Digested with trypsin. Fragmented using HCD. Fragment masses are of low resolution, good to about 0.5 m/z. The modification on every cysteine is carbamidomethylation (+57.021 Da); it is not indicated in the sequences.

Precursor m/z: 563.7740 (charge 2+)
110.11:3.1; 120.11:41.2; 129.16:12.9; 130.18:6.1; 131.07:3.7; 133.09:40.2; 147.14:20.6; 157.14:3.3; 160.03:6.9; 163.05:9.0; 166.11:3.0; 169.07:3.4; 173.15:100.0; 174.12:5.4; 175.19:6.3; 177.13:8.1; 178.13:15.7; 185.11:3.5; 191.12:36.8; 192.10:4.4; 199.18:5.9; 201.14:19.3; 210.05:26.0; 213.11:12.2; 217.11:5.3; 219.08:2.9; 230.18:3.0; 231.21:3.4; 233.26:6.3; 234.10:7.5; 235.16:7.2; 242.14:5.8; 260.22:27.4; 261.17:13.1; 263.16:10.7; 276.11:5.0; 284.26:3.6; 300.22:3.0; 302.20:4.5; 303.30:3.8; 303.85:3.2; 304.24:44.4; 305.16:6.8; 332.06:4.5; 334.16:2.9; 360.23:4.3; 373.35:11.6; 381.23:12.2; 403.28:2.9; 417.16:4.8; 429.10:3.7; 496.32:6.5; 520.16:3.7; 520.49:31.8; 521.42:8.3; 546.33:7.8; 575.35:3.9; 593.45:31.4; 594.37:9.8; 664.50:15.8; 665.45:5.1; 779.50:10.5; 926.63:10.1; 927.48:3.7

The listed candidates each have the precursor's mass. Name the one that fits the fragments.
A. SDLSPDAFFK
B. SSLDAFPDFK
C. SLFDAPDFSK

C. Tally of matched b and y ions: 3 for A, 4 for B and 10 for C.

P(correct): 99%
Interpreted peaks: imm. F at 120.11 | y1-H2O at 129.16 | y1 at 147.14 | a2 at 173.15 | b2 at 201.14 | y2 at 234.10 | y3 at 381.23 | y4 at 496.32 | y9²⁺ at 520.49 | y5-H2O at 575.35 | y5 at 593.45 | y5 M+1 at 594.37 | y6 at 664.50 | y6 M+1 at 665.45 | y7 at 779.50 | y8 at 926.63 | y8 M+1 at 927.48